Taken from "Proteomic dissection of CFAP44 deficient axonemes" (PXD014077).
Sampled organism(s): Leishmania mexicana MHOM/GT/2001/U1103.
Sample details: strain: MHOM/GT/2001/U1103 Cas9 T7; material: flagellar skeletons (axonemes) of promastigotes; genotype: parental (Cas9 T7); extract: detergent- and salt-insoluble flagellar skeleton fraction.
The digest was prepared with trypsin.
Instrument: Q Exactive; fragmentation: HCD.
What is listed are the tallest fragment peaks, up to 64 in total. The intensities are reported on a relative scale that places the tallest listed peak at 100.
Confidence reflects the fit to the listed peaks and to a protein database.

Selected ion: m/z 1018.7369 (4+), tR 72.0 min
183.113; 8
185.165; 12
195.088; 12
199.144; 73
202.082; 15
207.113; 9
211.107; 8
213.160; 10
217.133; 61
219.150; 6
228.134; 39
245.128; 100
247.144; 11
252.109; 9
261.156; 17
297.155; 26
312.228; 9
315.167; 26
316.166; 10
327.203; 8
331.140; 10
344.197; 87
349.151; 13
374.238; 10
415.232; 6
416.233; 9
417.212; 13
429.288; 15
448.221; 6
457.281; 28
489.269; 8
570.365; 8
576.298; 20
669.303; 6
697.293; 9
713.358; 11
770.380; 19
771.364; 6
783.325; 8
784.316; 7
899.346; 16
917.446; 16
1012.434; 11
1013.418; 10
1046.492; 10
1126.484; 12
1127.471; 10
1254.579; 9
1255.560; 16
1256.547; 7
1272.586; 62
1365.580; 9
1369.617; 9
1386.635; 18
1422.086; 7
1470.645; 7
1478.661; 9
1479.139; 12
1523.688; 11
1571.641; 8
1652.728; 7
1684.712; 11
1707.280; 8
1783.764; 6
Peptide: VVLNSFPFVILNSDEHSLNYMEHNPEEFGHSDINK - 0.99
PTMs: none | Calculated mass: 4070.9109 Da | Explained intensity: 50% | Backbone bonds with an ion: 15 of 34 | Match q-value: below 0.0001 | Protein's organism: Leishmania mexicana | Residues whose order the peaks leave open: N4-Y20, P25-E26, N34-K35
Peak labels:
183.113; 8 "n/a"
185.165; 12 "n/a"
195.088; 12 "n/a"
199.144; 73 "b2"
202.082; 15 "n/a"
207.113; 9 "n/a"
211.107; 8 "n/a"
213.160; 10 "n/a"
217.133; 61 "n/a"
219.150; 6 "n/a"
228.134; 39 "n/a"
245.128; 100 "n/a"
247.144; 11 "n/a"
252.109; 9 "n/a"
261.156; 17 "y2"
297.155; 26 "int LNS-H2O"
312.228; 9 "b3"
315.167; 26 "int LNS"
316.166; 10 "n/a"
327.203; 8 "int VLN"
331.140; 10 "int NSF-H2O"
344.197; 87 "int PFV"
349.151; 13 "int NSF"
374.238; 10 "y3"
415.232; 6 "n/a"
416.233; 9 "n/a"
417.212; 13 "n/a"
429.288; 15 "n/a"
448.221; 6 "n/a"
457.281; 28 "int PFVI"
489.269; 8 "y4"
570.365; 8 "int PFVIL"
576.298; 20 "y5"
669.303; 6 "n/a"
697.293; 9 "int PEEFGH"
713.358; 11 "y6"
770.380; 19 "y7"
771.364; 6 "n/a"
783.325; 8 "n/a"
784.316; 7 "n/a"
899.346; 16 "n/a"
917.446; 16 "y8"
1012.434; 11 "n/a"
1013.418; 10 "n/a"
1046.492; 10 "y9"
1126.484; 12 "n/a"
1127.471; 10 "n/a"
1254.579; 9 "y11-H2O"
1255.560; 16 "y11-NH3"
1256.547; 7 "n/a"
1272.586; 62 "y11"
1365.580; 9 "n/a"
1369.617; 9 "n/a"
1386.635; 18 "y12"
1422.086; 7 "n/a"
1470.645; 7 "n/a"
1478.661; 9 "n/a"
1479.139; 12 "n/a"
1523.688; 11 "y13"
1571.641; 8 "n/a"
1652.728; 7 "y14"
1684.712; 11 "n/a"
1707.280; 8 "n/a"
1783.764; 6 "y15"